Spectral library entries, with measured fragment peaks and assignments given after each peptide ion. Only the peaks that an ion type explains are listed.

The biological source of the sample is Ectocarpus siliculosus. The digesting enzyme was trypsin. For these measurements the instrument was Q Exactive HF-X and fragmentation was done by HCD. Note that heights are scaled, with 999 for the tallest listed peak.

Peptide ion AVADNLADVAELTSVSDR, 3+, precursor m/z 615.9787
#1 143.118/532 a2
#2 171.113/488 b2
#3 175.119/890 y1
#4 377.177/344 y3
#5 476.247/318 y4
#6 563.279/677 y5
#7 664.326/999 y6
#8 770.367/232 b8
#9 777.410/434 y7
#10 906.445/313 y8
#11 977.483/266 y9
Estimated confidence: 0.99

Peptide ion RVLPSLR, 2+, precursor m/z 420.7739
#1 70.066/371 imm. P
#2 72.081/102 imm. V
#3 86.097/841 imm. L/I
#4 112.087/201 imm. R-17
#5 157.109/199 y1-18
#6 158.093/254 y1-17
#7 175.119/999 y1
#8 239.151/64 b2-17
#9 271.177/101 y2-17
#10 369.259/175 b3
#11 411.769/97 parent-18^2+
#12 412.262/969 parent-17^2+
#13 455.262/102 y4-17
#14 472.289/200 y4
#15 535.337/88 b5-18
#16 553.349/240 b5
#17 585.376/191 y5
#18 638.439/157 a6
#19 666.429/81 b6
#20 684.444/118 y6
Estimated confidence: 0.95

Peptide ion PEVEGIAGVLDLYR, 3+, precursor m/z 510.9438
#1 136.076/298 imm. Y
#2 175.119/302 y1
#3 227.102/286 b2
#4 321.157/81 y2-17
#5 326.172/285 b3
#6 338.183/155 y2
#7 451.266/502 y3
#8 455.212/93 b4
#9 566.293/808 y4
#10 597.324/116 a6
#11 625.319/243 b6
#12 679.377/999 y5
#13 725.380/70 a8
#14 753.376/281 b8
#15 835.461/206 y7
#16 906.501/116 y8
Estimated confidence: 0.99

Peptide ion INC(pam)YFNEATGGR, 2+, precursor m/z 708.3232
#1 120.081/299 imm. F
#2 136.076/350 imm. Y
#3 175.120/162 y1
#4 200.140/112 a2
#5 211.109/118 b2-17
#6 228.135/381 b2
#7 289.161/196 y3
#8 374.184/97 a3
#9 390.210/203 y4
#10 402.179/328 b3
#11 452.163/84 int NC(pam)Y
#12 461.247/370 y5
#13 590.291/237 y6
#14 704.332/587 y7
#15 851.402/999 y8
#16 1014.462/643 y9
#17 1188.509/585 y10
#18 1302.562/94 y11
Estimated confidence: 0.90